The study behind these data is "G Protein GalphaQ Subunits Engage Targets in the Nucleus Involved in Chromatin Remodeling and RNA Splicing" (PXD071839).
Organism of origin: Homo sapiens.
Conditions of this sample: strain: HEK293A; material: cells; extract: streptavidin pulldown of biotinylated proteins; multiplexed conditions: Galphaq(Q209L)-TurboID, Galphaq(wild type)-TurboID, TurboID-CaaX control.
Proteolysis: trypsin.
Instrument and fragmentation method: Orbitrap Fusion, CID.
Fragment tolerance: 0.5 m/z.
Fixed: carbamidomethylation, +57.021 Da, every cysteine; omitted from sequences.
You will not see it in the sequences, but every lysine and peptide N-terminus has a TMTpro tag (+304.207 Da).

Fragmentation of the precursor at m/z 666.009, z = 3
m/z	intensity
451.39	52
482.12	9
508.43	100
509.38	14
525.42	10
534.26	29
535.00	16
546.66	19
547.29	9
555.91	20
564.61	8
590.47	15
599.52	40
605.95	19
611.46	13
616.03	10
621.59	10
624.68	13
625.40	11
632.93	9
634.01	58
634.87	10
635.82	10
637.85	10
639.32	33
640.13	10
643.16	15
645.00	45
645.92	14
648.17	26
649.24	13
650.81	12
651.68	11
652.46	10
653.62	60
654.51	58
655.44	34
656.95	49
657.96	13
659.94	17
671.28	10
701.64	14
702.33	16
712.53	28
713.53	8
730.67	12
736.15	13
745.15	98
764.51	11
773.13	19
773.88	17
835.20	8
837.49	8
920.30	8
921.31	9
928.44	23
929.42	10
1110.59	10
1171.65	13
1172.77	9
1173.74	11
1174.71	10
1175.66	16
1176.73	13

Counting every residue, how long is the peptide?
14 residues long.

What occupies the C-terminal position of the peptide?
It is lysine (K).

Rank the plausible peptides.
AATCEGSESSGFGK 0.99

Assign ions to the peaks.
451.39  y1
508.43  y2
509.38  y2 isotope
555.91  b8++
599.52  b9++
634.01  b10-H2O++
643.16  b10++
645.00  y10++
671.28  b11++
712.53  y4
713.53  y4 isotope
745.15  b12++
837.49  b5
1110.59  b8